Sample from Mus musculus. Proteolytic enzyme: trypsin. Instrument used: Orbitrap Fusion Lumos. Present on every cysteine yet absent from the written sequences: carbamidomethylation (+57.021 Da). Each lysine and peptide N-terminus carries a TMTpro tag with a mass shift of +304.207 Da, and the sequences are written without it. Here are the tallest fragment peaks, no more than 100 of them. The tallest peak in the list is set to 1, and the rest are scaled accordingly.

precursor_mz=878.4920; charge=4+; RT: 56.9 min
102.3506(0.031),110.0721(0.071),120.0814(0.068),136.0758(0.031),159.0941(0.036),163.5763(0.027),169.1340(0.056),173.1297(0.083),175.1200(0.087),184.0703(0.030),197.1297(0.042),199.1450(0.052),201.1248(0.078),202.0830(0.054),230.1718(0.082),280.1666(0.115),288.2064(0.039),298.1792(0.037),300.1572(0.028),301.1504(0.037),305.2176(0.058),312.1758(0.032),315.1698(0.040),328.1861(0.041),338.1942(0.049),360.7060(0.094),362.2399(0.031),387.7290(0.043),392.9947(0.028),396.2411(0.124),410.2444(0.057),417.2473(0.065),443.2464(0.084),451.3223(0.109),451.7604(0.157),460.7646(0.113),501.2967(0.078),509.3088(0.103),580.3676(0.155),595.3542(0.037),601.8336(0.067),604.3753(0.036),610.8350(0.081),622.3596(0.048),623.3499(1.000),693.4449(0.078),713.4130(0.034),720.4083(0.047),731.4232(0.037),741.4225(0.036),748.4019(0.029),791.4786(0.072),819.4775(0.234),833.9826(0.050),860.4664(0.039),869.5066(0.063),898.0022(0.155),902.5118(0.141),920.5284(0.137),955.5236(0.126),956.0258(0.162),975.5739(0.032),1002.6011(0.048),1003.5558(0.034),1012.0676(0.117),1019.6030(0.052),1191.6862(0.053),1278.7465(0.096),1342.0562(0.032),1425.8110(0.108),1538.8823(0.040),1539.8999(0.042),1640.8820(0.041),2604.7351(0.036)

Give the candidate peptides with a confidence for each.
GFNPVTVNSLGVLNGAQLFSLNKDELR [probable]

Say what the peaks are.
120.0814: imm F
169.1340: internal-PV-CO
173.1297: internal-VT-CO
175.1200: y1
197.1297: internal-PV
201.1248: internal-VT
202.0830: internal-NS
280.1666: internal-PVT-H2O
288.2064: y2
298.1792: internal-PVT
305.2176: tag ion
315.1698: internal-TVN
362.2399: b1
417.2473: y3
509.3088: b2
595.3542: a3
623.3499: b3
713.4130: y9++
720.4083: b4
791.4786: a5
819.4775: b5
833.9826: y11++
869.5066: y12++
898.0022: y13++
902.5118: b6-H2O
920.5284: b6
1019.6030: b7
1278.7465: y8
1425.8110: y9
1538.8823: y10

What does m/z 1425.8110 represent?
The signal at m/z 1425.8110 corresponds to y9, namely the last 9 residues (FSLNKDELR), charge 1+.